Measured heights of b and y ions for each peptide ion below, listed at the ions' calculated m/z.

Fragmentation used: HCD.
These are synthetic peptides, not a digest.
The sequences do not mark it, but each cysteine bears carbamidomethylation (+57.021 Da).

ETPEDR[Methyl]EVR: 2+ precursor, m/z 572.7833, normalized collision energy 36
175.119 | 51 (y1); 231.098 | 9 (b2); 274.187 | 100 (y2); 287.177 | 96 (y4++); 344.690 | 44 (y5++); 403.230 | 11 (y3); 457.738 | 48 (y7++); 508.262 | 50 (y8++); 742.337 | 8 (b6); 871.379 | 35 (b7);
914.469 | 5 (y7); 970.448 | 10 (b8)

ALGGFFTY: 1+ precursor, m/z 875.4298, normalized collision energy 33
182.081 | 24 (y1); 185.128 | 37 (b2); 242.150 | 10 (b3); 283.129 | 100 (y2); 299.171 | 67 (b4); 430.197 | 29 (y3); 446.240 | 77 (b5); 593.308 | 14 (b6); 694.356 | 22 (b7)

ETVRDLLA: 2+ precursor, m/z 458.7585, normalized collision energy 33
203.139 | 21 (y2); 231.098 | 3 (b2); 357.693 | 3 (b6++); 486.267 | 5 (b4); 587.351 | 8 (y5); 601.294 | 62 (b5); 714.378 | 100 (b6); 787.467 | 6 (y7); 827.462 | 19 (b7)

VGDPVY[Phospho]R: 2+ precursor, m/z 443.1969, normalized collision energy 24
157.097 | 15 (b2); 175.119 | 3 (y1); 272.124 | 33 (b3); 307.639 | 60 (y4++); 365.152 | 24 (y5++); 369.177 | 1 (b4); 393.663 | 1 (y6++); 418.149 | 6 (y2); 517.217 | 8 (y3); 614.270 | 100 (y4);
711.275 | 1 (b6); 729.297 | 22 (y5); 786.318 | 52 (y6)

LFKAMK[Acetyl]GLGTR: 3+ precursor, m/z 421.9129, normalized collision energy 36
175.119 | 26 (y1); 261.160 | 4 (b2); 276.167 | 21 (y2); 333.188 | 56 (y3); 337.203 | 3 (y6++); 389.255 | 3 (b3); 402.723 | 2 (y7++); 446.272 | 22 (y4); 460.292 | 15 (b4); 502.289 | 20 (y9++);
503.294 | 88 (y5); 575.824 | 2 (y10++); 591.332 | 5 (b5); 673.399 | 31 (y6); 804.440 | 40 (y7); 818.459 | 2 (b7); 875.477 | 100 (y8); 1003.572 | 2 (y9)

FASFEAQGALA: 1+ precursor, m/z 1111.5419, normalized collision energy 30
203.139 | 35 (y2); 219.113 | 53 (b2); 306.145 | 91 (b3); 459.256 | 67 (y5); 582.256 | 100 (b5); 653.293 | 92 (b6); 781.352 | 67 (b7); 838.373 | 77 (b8); 909.410 | 75 (b9); 1022.494 | 41 (b10)

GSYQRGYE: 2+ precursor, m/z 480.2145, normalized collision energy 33
145.061 | 14 (b2); 148.060 | 52 (y1); 408.188 | 10 (y6++); 524.246 | 39 (y4); 592.284 | 10 (b5); 649.305 | 15 (b6); 652.305 | 100 (y5); 812.369 | 18 (b7); 815.368 | 92 (y6)